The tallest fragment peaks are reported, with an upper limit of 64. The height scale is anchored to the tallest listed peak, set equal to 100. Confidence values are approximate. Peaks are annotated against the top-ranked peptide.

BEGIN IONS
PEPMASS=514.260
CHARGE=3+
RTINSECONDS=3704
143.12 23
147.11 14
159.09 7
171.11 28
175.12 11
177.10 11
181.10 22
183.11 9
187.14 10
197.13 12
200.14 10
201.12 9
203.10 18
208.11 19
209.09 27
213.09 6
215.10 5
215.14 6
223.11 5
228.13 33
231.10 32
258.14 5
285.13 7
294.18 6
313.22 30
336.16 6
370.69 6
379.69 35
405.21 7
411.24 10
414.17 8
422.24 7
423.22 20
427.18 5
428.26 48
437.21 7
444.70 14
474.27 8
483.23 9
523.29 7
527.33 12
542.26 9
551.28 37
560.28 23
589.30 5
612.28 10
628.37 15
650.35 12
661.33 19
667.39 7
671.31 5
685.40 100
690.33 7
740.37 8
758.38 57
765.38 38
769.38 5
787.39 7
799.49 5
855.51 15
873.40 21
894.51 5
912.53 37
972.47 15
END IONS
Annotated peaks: 147.11 [y1]; 208.11 [b2-H2O]; 209.09 [b2-NH3]; 258.14 [y2-H2O]; 336.16 [internal PTH]; 370.69 [y6-H2O^2+]; 379.69 [y6^2+]; 405.21 [y3-H2O]; 414.17 [internal HFE]; 422.24 [b4-H2O]; 423.22 [y3]; 437.21 [y7^2+]; 483.23 [internal PTHF]; 542.26 [y9-H2O^2+]; 551.28 [b5-H2O]; 560.28 [y4]; 612.28 [internal PTHFE]; 650.35 [b6-H2O]; 661.33 [y5]; 740.37 [y6-H2O]; 758.38 [y6]; 765.38 [b7-H2O]; 873.40 [y7]; 972.47 [y8]
Top candidate: QPITEVDPTHFEK (confidence 99%)
Molecular formula: C69H105N17O23 | Calculated mass: 1539.7569 Da | Matched intensity: 41% | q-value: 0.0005 | Source protein: Tyrosine-protein kinase (Jak1, A6JRN2) | Protein positions: 859-871 | Observed mass: 1539.758 Da | Order not fixed by the main ion series: Q1-E5, F11-E12

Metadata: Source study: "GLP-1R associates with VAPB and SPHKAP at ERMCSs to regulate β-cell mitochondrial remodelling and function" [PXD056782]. The sample was sourced from Rattus norvegicus. Cleaved with trypsin. How were the spectra acquired? On Q Exactive, using HCD.